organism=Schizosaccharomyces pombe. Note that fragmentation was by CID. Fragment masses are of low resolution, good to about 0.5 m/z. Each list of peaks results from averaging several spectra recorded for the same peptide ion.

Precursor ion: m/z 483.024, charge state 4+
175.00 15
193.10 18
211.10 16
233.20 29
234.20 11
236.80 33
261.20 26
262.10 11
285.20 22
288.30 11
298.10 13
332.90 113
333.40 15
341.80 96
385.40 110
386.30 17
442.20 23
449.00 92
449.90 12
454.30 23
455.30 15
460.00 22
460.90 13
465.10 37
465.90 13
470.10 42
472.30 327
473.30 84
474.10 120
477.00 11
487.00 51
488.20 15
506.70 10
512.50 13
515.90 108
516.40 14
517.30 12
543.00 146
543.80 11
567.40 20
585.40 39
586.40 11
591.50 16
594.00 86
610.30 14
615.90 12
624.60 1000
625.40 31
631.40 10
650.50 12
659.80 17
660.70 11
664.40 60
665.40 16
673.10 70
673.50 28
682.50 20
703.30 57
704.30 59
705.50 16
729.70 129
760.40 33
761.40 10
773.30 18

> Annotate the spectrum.
| m/z | ion |
|---|---|
| 236.80 | y4^2 |
| 285.20 | b2 |
| 341.80 | y6^2 |
| 385.40 | y3 |
| 386.30 | y3+i |
| 449.00 | b12^3 |
| 454.30 | y4-H2O |
| 472.30 | y4 |
| 473.30 | y4+i |
| 515.90 | b14^3 |
| 543.00 | b10^2 |
| 624.60 | b11^2 |
| 673.10 | b12^2 |
| 682.50 | y6 |
| 729.70 | b13^2 |
| 760.40 | b7 |
| 761.40 | b7+i |

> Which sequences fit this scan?
FHFAGSLKPVYPLSPIR
Match probability: 0.99

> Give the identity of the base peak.
m/z 624.60, ion b11^2, the first 11 residues (FHFAGSLKPVY), charge 2+.